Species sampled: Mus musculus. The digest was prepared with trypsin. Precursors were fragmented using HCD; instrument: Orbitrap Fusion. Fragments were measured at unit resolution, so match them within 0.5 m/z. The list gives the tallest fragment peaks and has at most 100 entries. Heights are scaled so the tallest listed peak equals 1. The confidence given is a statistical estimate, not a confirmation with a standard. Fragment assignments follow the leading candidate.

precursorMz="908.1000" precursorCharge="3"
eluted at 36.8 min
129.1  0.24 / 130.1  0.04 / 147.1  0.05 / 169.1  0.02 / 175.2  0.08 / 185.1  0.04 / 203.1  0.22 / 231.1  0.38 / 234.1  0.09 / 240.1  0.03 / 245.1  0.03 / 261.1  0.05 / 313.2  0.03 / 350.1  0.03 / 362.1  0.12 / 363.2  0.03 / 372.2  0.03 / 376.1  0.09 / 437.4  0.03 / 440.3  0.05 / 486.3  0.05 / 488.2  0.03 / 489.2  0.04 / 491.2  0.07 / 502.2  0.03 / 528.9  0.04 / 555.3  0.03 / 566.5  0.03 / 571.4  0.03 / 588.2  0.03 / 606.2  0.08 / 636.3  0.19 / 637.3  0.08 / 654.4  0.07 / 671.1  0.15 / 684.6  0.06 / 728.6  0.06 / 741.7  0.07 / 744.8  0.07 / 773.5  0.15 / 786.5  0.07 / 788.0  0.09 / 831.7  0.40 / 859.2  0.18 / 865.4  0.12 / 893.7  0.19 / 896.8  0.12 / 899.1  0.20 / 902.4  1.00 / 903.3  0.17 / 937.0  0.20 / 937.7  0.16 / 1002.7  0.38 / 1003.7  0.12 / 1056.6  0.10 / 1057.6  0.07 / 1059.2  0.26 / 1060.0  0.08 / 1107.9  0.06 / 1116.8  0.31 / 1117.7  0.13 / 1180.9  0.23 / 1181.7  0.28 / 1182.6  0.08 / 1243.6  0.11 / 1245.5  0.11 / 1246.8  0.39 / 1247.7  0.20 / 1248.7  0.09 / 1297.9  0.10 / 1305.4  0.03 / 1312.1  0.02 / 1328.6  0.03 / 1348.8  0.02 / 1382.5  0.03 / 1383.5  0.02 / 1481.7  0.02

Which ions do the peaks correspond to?
y1 +K at 147.1; y2 +S at 234.1; y9 at 1056.6; y9²⁺ at 528.9; y12²⁺ +VGK at 671.1; y13²⁺ +D at 728.6; y16²⁺ +SKD at 893.7; y17²⁺ +S at 937.0; y18²⁺ +M at 1002.7; y19²⁺ +L at 1059.2; y22²⁺ +MED at 1246.8; y22³⁺ at 831.7; b2 +TE at 231.1; b5 +MED at 606.2; b12 at 1382.5; b13 +V at 1481.7; b22²⁺ at 1245.5; y1-H2O at 129.1; b5-H2O at 588.2; a2 at 203.1; b3 or y3 at 362.1; y21³⁺ or b21³⁺ at 788.0; y20²⁺ or b20²⁺ at 1116.8; b21²⁺ or y21²⁺ at 1180.9; precursor-H2O³⁺ at 902.4; y9+i at 1057.6; b12+i at 1383.5

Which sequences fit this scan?
TEMEDLMSSKDDVGKSVHELEKSK
Certainty: 99%

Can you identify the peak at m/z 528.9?
The signal at m/z 528.9 corresponds to y9²⁺, namely the last 9 residues (SVHELEKSK), charge 2+.

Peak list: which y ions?
y1, y2, y9, y12, y13, y16, y17, y18, y19 and y22.

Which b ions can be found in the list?
b2, b5, b12, b13 and b22.